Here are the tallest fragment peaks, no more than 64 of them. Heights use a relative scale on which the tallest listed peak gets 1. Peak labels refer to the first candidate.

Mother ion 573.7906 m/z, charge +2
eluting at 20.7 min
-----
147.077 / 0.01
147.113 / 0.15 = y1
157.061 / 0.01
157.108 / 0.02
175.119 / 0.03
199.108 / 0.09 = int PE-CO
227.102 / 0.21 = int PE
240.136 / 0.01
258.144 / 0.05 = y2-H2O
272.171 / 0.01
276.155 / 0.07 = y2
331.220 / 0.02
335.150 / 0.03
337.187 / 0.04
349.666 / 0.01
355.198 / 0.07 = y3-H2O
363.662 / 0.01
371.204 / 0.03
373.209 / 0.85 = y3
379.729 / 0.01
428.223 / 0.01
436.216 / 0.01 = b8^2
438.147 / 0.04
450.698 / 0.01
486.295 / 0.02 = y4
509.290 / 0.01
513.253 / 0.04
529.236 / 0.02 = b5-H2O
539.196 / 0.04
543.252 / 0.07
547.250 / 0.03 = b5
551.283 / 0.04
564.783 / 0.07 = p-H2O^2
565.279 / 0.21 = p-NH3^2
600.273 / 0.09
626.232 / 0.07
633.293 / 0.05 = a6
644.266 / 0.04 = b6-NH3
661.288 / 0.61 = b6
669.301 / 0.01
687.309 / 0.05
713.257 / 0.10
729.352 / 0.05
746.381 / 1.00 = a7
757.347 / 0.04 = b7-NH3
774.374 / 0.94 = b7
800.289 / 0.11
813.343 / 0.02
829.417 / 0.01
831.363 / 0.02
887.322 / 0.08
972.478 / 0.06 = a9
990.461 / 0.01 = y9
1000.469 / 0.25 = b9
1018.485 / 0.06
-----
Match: RESSSNIPEK, 99%
Mods: none
Monoisotopic mass: 1145.5677 Da
Error: -0.9 ppm
Bonds covered: 6 of 9
Residues whose order the peaks leave open: E2-S5

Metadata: organism=Arabidopsis thaliana. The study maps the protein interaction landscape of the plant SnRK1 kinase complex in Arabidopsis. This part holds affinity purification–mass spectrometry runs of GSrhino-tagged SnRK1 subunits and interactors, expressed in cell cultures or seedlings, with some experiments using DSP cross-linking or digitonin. The sample was digested using trypsin.